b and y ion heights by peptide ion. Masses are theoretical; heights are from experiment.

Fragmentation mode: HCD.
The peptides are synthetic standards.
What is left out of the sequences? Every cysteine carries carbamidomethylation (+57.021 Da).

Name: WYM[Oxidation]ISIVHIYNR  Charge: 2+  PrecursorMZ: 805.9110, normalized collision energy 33
```
175.119:16 [y1]
289.162:6 [y2]
350.150:22 [b2]
452.225:29 [y3]
497.185:32 [b3]
501.280:9 [y8++]
557.822:3 [y9++]
565.309:25 [y4]
610.269:6 [b4]
631.340:21 [y10++]
661.834:12 [b10++]
702.368:64 [y5]
712.871:14 [y11++]
801.437:66 [y6]
914.521:36 [y7]
1001.553:100 [y8]
1046.513:2 [b8]
1114.637:64 [y9]
1261.672:17 [y10]
```

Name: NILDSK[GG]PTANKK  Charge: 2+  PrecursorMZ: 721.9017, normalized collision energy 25
```
147.113:7 [y1]
228.134:52 [b2]
275.208:5 [y2]
341.218:18 [b3]
456.245:16 [b4]
460.288:5 [y4]
494.283:9 [y8++]
543.277:6 [b5]
551.796:15 [y9++]
608.338:100 [y10++]
658.388:63 [y6]
664.880:23 [y11++]
785.415:19 [b6]
900.526:10 [y7]
987.558:37 [y8]
1102.585:53 [y9]
1215.669:46 [y10]
```

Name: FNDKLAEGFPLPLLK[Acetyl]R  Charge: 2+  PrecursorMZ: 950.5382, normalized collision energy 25
```
175.119:13 [y1]
262.119:7 [b2]
345.224:6 [y2]
377.146:7 [b3]
458.309:7 [y3]
505.241:17 [b4]
618.325:38 [b5]
668.445:33 [y5]
689.362:30 [b6]
762.469:21 [y13++]
818.404:41 [b7]
819.983:14 [y14++]
875.426:12 [b8]
877.004:3 [y15++]
878.582:100 [y7]
1022.494:55 [b9]
1025.651:21 [y8]
1082.672:67 [y9]
1211.715:45 [y10]
1232.631:18 [b11]
1282.752:60 [y11]
1395.836:27 [y12]
1442.768:2 [b13]
1725.957:6 [b15]
```

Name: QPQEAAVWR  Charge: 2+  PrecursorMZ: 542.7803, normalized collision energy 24
```
175.119:17 [y1]
226.119:3 [b2]
361.198:81 [y2]
430.225:22 [y7++]
460.267:59 [y3]
478.751:11 [y8++]
531.304:100 [y4]
602.341:76 [y5]
731.383:42 [y6]
859.442:33 [y7]
956.495:2 [y8]
```

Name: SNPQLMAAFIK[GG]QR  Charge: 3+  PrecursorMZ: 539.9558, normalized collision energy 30
```
175.119:16 [y1]
202.082:59 [b2]
273.161:4 [y3++]
299.135:3 [b3]
303.178:31 [y2]
329.703:15 [y4++]
403.238:16 [y5++]
427.194:5 [b4]
438.756:3 [y6++]
474.275:3 [y7++]
539.795:13 [y8++]
540.278:14 [b5]
545.315:100 [y3]
596.337:4 [y9++]
658.399:62 [y4]
660.366:2 [y10++]
671.318:3 [b6]
708.893:74 [y11++]
742.355:7 [b7]
805.468:49 [y5]
813.392:5 [b8]
876.505:36 [y6]
947.542:45 [y7]
1078.583:30 [y8]
1191.667:30 [y9]
```

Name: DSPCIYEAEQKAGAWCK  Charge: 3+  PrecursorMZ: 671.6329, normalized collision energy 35
```
147.113:100 [y1]
203.066:40 [b2]
307.143:72 [y2]
410.710:10 [y7++]
460.150:8 [b4]
474.740:4 [y8++]
493.223:24 [y3]
539.261:5 [y9++]
564.260:12 [y4]
574.779:24 [y10++]
621.281:48 [y5]
639.301:20 [y11++]
692.318:69 [y6]
720.832:53 [y12++]
777.375:29 [y13++]
820.413:34 [y7]
857.390:24 [y14++]
905.916:13 [y15++]
948.472:12 [y8]
1077.515:9 [y9]
1148.552:15 [y10]
1277.594:7 [y11]
```

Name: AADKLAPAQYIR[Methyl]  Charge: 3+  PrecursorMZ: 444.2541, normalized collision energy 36
```
143.081:23 [b2]
189.135:79 [y1]
258.108:6 [b3]
302.219:37 [y2]
334.192:7 [b7++]
381.219:3 [y6++]
386.203:13 [b4]
465.282:100 [y3]
499.287:29 [b5]
570.325:77 [b6]
593.341:70 [y4]
664.378:46 [y5]
667.377:7 [b7]
738.414:11 [b8]
761.430:49 [y6]
832.468:21 [y7]
945.552:11 [y8]
```

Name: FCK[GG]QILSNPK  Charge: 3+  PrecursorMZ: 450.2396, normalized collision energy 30
```
147.113:5 [y1]
244.166:62 [y2]
275.626:2 [b3++]
279.666:4 [y5++]
308.106:18 [b2]
339.655:5 [b4++]
358.208:11 [y3]
396.197:1 [b5++]
445.241:78 [y4]
521.306:4 [y8++]
550.244:8 [b3]
558.325:100 [y5]
601.322:4 [y9++]
671.409:33 [y6]
678.303:16 [b4]
791.387:7 [b5]
799.467:5 [y7]
```